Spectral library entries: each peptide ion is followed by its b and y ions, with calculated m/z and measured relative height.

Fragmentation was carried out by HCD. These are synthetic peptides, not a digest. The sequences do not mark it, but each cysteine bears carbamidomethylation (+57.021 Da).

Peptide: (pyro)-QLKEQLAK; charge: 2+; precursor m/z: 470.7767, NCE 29
147.113 100 y1
218.150 64 y2
225.123 7 b2
305.663 4 b5^2
331.234 22 y3
353.218 10 b3
358.719 53 y6^2
415.261 8 y7^2
459.293 28 y4
482.261 39 b4
588.335 66 y5
610.320 46 b5
716.430 19 y6
723.404 38 b6
794.441 30 b7

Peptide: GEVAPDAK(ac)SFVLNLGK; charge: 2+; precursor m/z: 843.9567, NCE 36
147.113 8 y1
187.071 100 b2
204.134 37 y2
286.140 100 b3
317.218 25 y3
357.177 16 b4
431.261 33 y4
454.230 51 b5
524.313 1 y9^2
544.345 39 y5
640.294 2 b7
643.414 19 y6
665.872 24 y12^2
701.390 2 y13^2
790.482 16 y7
877.514 41 y8
1047.620 14 y9
1118.657 15 y10
1233.684 12 y11
1330.737 28 y12
1401.774 3 y13

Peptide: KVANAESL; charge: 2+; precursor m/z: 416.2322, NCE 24
132.102 57 y1
219.134 100 y2
228.171 4 b2
242.648 1 b5^2
299.208 8 b3
307.169 7 b6^2
348.177 3 y3
350.685 10 b7^2
413.251 5 b4
419.214 2 y4
484.288 17 b5
533.257 1 y5
604.294 1 y6
613.330 79 b6
700.362 60 b7